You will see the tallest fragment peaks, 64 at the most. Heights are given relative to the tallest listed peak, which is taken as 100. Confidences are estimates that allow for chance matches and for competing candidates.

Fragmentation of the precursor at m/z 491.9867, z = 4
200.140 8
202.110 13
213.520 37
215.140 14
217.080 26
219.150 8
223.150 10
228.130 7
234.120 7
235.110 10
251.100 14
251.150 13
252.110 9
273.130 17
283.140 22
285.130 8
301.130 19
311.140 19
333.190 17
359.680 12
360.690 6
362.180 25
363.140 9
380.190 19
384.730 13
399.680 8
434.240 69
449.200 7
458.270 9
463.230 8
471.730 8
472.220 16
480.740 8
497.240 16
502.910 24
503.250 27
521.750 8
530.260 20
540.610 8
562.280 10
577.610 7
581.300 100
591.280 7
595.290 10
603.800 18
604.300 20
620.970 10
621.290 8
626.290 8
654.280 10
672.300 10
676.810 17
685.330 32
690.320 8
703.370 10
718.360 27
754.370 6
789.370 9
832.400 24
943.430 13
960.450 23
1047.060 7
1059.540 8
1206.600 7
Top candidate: SEELHYFVQNHFTSAR (very high, 99%)
Molecular formula: C88H125N25O27
Calculated monoisotopic mass: 1963.9177 Da
Precursor error: +0.0 ppm
Share of listed intensity explained: 60%
Backbone bonds with an ion: 12 of 15
Protein match: Cytochrome b-c1 complex subunit 2, mitochondrial (Uqcrc2, P32551)
Residues: 201-216
Protein's organism: Rattus norvegicus
Cleavage: one end was not made by the enzyme
Residues the ladder does not order: S1-E2, S14-R16
Annotation: 217.08 b2 | 251.15 internal LH | 252.11 internal NH | 301.13 internal HY | 333.19 y3 | 359.68 y6^2 | 362.18 internal ELH-18 | 380.19 internal ELH | 434.24 y4 | 471.73 y8-18^2 | 472.22 y8-17^2 | 480.74 y8^2 | 502.91 y12^3 | 521.75 y9-17^2 | 530.26 y9^2 | 540.61 y13^3 | 581.30 y5 | 595.29 y10-17^2 | 603.80 y10^2 | 604.30 y10^2 isotope | 676.81 y11-17^2 | 685.33 y11^2 | 718.36 y6 | 832.40 y7 | 943.43 y8-17 | 960.45 y8 | 1059.54 y9 | 1206.60 y10

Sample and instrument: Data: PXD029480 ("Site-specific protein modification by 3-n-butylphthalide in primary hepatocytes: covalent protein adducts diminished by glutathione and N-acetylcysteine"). Material from Rattus norvegicus was analysed. The study compares the hepatotoxicity of 3-n-butylphthalide and its major metabolites in primary human and rat hepatocytes, and maps covalent protein adducts formed by the reactive metabolite 3-OH-NBP. It also tests whether glutathione or N-acetylcysteine reduces these adducts. The single deposited run appears to be a control sample from rat hepatocytes. Digestion: trypsin. The instrument in this experiment was Q Exactive HF-X.